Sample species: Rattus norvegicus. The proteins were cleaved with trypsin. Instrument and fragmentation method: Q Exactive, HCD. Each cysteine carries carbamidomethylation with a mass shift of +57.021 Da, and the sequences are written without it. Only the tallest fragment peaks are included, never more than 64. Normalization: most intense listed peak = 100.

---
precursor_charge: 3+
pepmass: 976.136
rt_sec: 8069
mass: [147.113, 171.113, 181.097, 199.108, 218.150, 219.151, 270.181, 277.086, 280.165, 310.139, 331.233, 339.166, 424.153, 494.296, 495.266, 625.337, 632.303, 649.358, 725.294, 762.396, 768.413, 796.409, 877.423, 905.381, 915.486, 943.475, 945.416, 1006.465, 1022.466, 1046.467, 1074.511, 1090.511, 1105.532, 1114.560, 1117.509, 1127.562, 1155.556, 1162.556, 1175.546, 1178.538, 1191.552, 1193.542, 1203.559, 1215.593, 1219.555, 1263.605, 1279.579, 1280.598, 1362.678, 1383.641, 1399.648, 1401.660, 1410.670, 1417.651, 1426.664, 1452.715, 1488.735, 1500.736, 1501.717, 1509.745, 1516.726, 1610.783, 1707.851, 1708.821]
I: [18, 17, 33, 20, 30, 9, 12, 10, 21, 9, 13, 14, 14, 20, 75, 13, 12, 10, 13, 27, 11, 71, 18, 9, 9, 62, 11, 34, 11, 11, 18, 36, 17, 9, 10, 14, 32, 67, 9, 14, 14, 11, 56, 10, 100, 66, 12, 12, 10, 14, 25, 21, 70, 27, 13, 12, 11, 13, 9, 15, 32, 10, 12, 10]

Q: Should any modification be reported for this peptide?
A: Yes, specifically cyclisation to pyroglutamate on the N-terminus and oxidation on M9.

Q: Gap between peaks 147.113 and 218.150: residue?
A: With a residue mass of 71.037, alanine (A) matches the gap of 71.037.

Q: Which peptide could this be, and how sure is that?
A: [Gln->pyro-Glu]-QVQRPGFFM[Oxidation]EPTVFTGVEDHMYLAK (firm, 99%)

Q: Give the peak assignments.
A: y1 at 147.113, internal PT-CO at 171.113, internal PT-H2O at 181.097, internal PT at 199.108, y2 at 218.150, internal M[Oxidation]E at 277.086, y3 at 331.233, b3 at 339.166, internal FM[Oxidation]E at 424.153, y4 at 494.296, b4 at 495.266, y5 at 625.337, y11 2+ at 632.303, internal PGFFM[Oxidation]E at 725.294, y6 at 762.396, a7 at 768.413, b7 at 796.409, y7 at 877.423, a8 at 915.486, b8 at 943.475, y8 at 1006.465, b9 at 1090.511, y9 at 1105.532, b10-CH4SO at 1155.556, y10 at 1162.556, b10 at 1219.555, y11 at 1263.605, b12-H2O at 1399.648, y12 at 1410.670, b12 at 1417.651, a13 at 1488.735, y13 at 1509.745, b13 at 1516.726, y14 at 1610.783, y15 at 1707.851

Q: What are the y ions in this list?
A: y1, y2, y3, y4, y5, y6, y7, y8, y9, y10, y11, y12, y13, y14 and y15.